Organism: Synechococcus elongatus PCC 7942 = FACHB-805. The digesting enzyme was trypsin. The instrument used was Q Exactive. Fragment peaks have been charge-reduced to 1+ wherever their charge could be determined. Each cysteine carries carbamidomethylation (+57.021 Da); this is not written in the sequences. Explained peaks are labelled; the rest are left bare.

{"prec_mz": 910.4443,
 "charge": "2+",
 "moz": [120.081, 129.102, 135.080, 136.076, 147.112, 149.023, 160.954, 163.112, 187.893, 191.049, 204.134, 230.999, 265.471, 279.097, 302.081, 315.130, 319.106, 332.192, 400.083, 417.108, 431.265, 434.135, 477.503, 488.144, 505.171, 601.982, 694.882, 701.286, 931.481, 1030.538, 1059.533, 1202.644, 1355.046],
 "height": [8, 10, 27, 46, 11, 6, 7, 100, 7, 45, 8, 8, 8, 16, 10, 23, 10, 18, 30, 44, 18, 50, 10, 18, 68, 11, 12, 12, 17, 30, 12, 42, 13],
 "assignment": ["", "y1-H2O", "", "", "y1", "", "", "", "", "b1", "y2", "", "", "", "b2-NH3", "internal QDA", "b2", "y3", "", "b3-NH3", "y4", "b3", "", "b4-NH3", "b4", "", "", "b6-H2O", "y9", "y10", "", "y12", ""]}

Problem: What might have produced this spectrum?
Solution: [Carbamyl]-M[Oxidation]QDAITAVINASDVQGK (prob. 90%)

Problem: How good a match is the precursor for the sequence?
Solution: Error in ppm: -2.3 (calculated m/z 910.4464).

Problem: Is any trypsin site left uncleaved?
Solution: It has none.